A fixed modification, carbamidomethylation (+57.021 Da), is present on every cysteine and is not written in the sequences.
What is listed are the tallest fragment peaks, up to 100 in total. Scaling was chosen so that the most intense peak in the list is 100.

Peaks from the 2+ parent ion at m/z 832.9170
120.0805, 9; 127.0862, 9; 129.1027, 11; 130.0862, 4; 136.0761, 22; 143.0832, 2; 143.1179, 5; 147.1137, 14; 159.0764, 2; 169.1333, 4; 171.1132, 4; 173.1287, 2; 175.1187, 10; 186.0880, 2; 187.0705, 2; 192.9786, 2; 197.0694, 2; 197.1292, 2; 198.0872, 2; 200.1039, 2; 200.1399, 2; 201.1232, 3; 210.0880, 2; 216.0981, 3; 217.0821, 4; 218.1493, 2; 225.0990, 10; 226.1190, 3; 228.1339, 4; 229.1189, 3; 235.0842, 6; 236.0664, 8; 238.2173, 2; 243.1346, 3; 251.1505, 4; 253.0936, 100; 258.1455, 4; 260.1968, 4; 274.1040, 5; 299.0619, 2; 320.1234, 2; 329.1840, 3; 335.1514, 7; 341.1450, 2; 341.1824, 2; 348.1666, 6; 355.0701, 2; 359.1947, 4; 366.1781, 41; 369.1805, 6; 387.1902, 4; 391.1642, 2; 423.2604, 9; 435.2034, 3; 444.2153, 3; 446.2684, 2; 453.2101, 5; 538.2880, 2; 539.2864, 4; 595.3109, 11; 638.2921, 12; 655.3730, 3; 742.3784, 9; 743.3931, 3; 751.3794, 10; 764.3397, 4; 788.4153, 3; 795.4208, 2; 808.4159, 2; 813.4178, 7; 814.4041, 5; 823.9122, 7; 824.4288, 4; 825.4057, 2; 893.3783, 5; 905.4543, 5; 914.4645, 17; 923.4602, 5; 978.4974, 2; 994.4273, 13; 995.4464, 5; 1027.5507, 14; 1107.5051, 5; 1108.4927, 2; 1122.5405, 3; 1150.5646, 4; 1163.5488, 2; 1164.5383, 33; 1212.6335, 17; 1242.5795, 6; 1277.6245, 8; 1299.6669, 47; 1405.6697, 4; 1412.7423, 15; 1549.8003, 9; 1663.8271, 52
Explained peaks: 147.1137 (y1) | 260.1968 (y2) | 423.2604 (y3) | 538.2880 (y4) | 595.3109 (y5) | 742.3784 (y6) | 813.4178 (y7) | 914.4645 (y8) | 1027.5507 (y9) | 1212.6335 (y11) | 1299.6669 (y12) | 1412.7423 (y13) | 1549.8003 (y14) | 253.0936 (b2) | 366.1781 (b3) | 453.2101 (b4) | 638.2921 (b6) | 751.3794 (b7) | 923.4602 (b9) | 1242.5795 (b12) | 129.1027 (y1-H2O) | 130.0862 (y1-NH3) | 235.0842 (b2-H2O) | 348.1666 (b3-H2O) | 435.2034 (b4-H2O) | 905.4543 (b9-H2O) | 225.0990 (a2) | 823.9122 (precursor-H2O++) | 173.1287 (internal-LS-CO) | 186.0880 (internal-GQ) | 201.1232 (internal-LS) | 251.1505 (internal-HL) | 258.1455 (internal-LSG) | 320.1234 (internal-FGD) | 391.1642 (internal-AFGD) | 120.0805 (imm(F)) | 136.0761 (imm(Y))
Best hit: DHLSGQLTAFGDYIK
Posterior probability: 0.99
Lower-ranked matches: nothing close
PTMs: none; Calculated monoisotopic mass: 1663.8206 Da; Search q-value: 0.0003; Measured neutral mass: 1663.819 Da

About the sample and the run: The sample under study is from Enterobacter cloacae. Experimental condition: strain: ATCC 23355; material: cell lysate; extract: streptavidin enrichment of click-labelled proteins. Proteolysis: trypsin. Measurements were performed with Q Exactive Plus as the instrument. Fragments with a clear isotope pattern were recalculated as singly charged ions.